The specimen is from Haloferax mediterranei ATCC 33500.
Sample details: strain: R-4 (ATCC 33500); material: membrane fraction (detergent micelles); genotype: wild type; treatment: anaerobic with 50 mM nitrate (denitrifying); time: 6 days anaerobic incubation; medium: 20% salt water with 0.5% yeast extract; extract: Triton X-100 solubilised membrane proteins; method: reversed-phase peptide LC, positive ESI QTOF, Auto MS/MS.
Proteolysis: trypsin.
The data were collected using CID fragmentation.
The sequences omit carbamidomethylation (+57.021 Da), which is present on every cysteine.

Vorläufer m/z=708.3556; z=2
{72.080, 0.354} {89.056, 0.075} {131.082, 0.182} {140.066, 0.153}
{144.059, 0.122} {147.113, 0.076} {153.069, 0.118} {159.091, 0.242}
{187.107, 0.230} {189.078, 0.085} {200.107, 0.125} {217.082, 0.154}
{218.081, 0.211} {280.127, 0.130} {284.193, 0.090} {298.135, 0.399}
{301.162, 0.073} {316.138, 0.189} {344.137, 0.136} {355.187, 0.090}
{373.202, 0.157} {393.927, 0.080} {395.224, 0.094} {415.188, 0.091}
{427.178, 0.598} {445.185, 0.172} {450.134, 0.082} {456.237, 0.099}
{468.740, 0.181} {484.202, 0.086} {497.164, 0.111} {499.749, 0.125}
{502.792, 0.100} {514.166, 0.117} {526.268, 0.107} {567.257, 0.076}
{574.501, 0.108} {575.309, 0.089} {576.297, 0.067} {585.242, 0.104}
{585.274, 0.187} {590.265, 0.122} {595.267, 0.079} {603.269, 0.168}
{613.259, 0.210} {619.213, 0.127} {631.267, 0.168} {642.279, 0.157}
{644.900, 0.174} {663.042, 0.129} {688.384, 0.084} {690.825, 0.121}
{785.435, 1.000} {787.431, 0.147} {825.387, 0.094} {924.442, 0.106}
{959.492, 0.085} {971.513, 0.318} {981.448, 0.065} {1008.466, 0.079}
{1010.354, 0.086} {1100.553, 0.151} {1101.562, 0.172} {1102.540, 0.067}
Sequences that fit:
  ESVEWPLTTPEK (99%)
Modifications: none; Chemical formula: C64H98N14O22; Calculated monoisotopic mass: 1414.6980 Da; Mass error: -1.0 ppm; Cleavages seen: 8 of 11; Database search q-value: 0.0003; Protein match: AAA family ATPase (aaa, I3R764); Residues: 476-487; Residues whose order the peaks leave open: E1-S2, P10-E11
Peak assignments:
{72.080, 0.354} [Imm-V] {89.056, 0.075} [?] {131.082, 0.182} [?] {140.066, 0.153} [?]
{144.059, 0.122} [?] {147.113, 0.076} [y1] {153.069, 0.118} [?] {159.091, 0.242} [Imm-W]
{187.107, 0.230} [SV internal] {189.078, 0.085} [?] {200.107, 0.125} [?] {217.082, 0.154} [b2]
{218.081, 0.211} [?] {280.127, 0.130} [?] {284.193, 0.090} [?] {298.135, 0.399} [b3-H2O]
{301.162, 0.073} [?] {316.138, 0.189} [?] {344.137, 0.136} [?] {355.187, 0.090} [?]
{373.202, 0.157} [y3] {393.927, 0.080} [?] {395.224, 0.094} [?] {415.188, 0.091} [?]
{427.178, 0.598} [b4-H2O] {445.185, 0.172} [b4] {450.134, 0.082} [?] {456.237, 0.099} [y4-H2O]
{468.740, 0.181} [?] {484.202, 0.086} [?] {497.164, 0.111} [?] {499.749, 0.125} [?]
{502.792, 0.100} [?] {514.166, 0.117} [?] {526.268, 0.107} [?] {567.257, 0.076} [?]
{574.501, 0.108} [?] {575.309, 0.089} [y5] {576.297, 0.067} [?] {585.242, 0.104} [?]
{585.274, 0.187} [?] {590.265, 0.122} [?] {595.267, 0.079} [?] {603.269, 0.168} [a5]
{613.259, 0.210} [b5-H2O] {619.213, 0.127} [?] {631.267, 0.168} [b5] {642.279, 0.157} [?]
{644.900, 0.174} [?] {663.042, 0.129} [?] {688.384, 0.084} [y6] {690.825, 0.121} [?]
{785.435, 1.000} [y7] {787.431, 0.147} [?] {825.387, 0.094} [?] {924.442, 0.106} [b8-H2O]
{959.492, 0.085} [?] {971.513, 0.318} [y8] {981.448, 0.065} [?] {1008.466, 0.079} [?]
{1010.354, 0.086} [?] {1100.553, 0.151} [y9] {1101.562, 0.172} [y9 M+1] {1102.540, 0.067} [?]